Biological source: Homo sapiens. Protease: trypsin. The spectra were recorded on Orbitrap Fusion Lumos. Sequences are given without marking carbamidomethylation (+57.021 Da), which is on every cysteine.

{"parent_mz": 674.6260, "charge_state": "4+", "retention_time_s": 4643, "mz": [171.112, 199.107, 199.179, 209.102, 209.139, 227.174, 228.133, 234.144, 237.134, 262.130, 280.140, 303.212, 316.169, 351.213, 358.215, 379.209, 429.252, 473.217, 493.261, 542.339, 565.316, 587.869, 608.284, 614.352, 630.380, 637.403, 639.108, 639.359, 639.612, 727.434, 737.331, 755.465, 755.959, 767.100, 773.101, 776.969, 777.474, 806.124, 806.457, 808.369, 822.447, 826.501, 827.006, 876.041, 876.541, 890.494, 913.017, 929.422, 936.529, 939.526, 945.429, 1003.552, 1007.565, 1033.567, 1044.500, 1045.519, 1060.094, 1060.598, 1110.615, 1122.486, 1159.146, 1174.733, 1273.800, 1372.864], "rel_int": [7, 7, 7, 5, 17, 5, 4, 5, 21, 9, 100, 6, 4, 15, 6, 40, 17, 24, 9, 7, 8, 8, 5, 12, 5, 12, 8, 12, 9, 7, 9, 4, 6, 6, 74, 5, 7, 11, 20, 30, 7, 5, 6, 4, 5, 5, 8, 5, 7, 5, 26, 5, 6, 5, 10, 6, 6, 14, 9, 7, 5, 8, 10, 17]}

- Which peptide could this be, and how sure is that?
  AAHVPTLQVLRPGLVVVHAEDGTTSK (99%)

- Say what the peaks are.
  234.144 = y(2), 493.261 = y(5), 608.284 = y(6), 737.331 = y(7), 808.369 = y(8), 945.429 = y(9), 473.217 = y(9)++, 1044.500 = y(10), 939.526 = y(18)++, 1003.552 = y(19)++, 1060.094 = y(20)++, 1110.615 = y(21)++, 1159.146 = y(22)++, 773.101 = y(22)+++, 806.124 = y(23)+++, 639.108 = y(24)++++, 280.140 = b(3), 379.209 = b(4), 727.434 = b(14)++, 776.969 = b(15)++, 826.501 = b(16)++, 876.041 = b(17)++, 262.130 = b(3)-H2O, 351.213 = a(4), 171.112 = internal GL, 199.107 = internal PT, 209.102 = internal AH, 209.139 = internal HV-CO, 228.133 = internal QV, 237.134 = internal HV, 639.359 = y(24)++++ isotope, 639.612 = y(24)++++ 2nd isotope, 777.474 = b(15)++ isotope, 806.457 = y(23)+++ isotope, 827.006 = b(16)++ isotope, 876.541 = b(17)++ isotope, 1060.598 = y(20)++ isotope